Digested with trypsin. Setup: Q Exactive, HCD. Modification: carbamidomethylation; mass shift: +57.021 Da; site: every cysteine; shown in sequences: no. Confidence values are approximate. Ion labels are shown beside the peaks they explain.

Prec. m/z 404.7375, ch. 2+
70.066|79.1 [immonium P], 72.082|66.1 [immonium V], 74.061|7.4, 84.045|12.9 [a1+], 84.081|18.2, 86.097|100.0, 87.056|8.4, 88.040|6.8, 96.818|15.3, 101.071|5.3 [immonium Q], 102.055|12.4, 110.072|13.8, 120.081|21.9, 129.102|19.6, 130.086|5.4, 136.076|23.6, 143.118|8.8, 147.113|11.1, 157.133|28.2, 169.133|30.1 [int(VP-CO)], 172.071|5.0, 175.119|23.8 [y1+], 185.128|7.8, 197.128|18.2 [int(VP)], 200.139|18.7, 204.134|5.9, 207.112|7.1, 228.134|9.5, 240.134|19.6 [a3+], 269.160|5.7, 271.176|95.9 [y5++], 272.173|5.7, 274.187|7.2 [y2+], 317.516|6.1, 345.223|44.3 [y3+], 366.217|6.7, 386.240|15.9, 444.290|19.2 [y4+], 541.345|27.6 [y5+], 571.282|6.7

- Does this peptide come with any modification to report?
  Affirmative: cyclisation to pyroglutamate on the N-terminus.

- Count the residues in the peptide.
  Number of residues: 8.

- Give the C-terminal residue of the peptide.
  Arginine, R.

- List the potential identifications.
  {"[Gln->pyro-Glu]-QGVPVAVR": "very strong, 99%"}